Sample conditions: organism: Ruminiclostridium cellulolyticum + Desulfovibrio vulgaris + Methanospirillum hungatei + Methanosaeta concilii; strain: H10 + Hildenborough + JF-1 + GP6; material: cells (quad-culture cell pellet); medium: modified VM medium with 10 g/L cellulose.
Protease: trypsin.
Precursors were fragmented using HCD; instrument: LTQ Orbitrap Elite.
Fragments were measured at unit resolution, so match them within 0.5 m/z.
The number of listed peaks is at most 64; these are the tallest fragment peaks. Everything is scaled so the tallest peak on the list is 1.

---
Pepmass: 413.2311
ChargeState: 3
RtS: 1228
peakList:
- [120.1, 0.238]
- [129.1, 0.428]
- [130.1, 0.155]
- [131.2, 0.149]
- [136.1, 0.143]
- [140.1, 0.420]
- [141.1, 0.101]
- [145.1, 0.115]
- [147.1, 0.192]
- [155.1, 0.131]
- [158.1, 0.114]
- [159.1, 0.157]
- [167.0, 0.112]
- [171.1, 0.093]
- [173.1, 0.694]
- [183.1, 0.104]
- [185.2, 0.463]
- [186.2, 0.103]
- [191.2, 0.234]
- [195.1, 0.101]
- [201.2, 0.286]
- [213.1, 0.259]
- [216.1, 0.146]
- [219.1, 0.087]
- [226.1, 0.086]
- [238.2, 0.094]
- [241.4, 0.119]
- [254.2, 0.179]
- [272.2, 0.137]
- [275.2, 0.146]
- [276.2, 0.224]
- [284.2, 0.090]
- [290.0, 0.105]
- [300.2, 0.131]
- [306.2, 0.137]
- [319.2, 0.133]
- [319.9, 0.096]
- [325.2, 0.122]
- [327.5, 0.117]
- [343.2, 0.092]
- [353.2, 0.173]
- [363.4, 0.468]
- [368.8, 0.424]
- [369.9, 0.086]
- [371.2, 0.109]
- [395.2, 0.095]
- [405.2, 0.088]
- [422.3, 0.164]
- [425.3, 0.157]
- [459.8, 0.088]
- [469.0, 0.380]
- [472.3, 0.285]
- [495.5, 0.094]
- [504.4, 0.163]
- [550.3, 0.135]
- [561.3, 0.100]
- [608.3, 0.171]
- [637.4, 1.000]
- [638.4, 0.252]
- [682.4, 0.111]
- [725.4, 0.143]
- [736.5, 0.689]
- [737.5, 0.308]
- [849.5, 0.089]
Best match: ETASLVSQFKK (confidence 99%)
PTMs: none; Molecular formula: C55H92N14O18; Share of listed intensity explained: 40%; Bond coverage: 9 of 10; Taxon: Ruminiclostridium cellulolyticum; Precursor neutral mass: 1236.671 Da
Peak annotations:
Imm-F: 120.1
y1-H2O: 129.1
y1: 147.1
y2: 275.2
b3-H2O or y7+++: 284.2
y5++: 319.2
y6++: 368.8
b4-H2O: 371.2
y3: 422.3
y7++: 425.3
y8++: 469.0
y9++: 504.4
y4: 550.3
y5: 637.4
y5 isotope: 638.4
y6: 736.5
y6 isotope: 737.5
y7: 849.5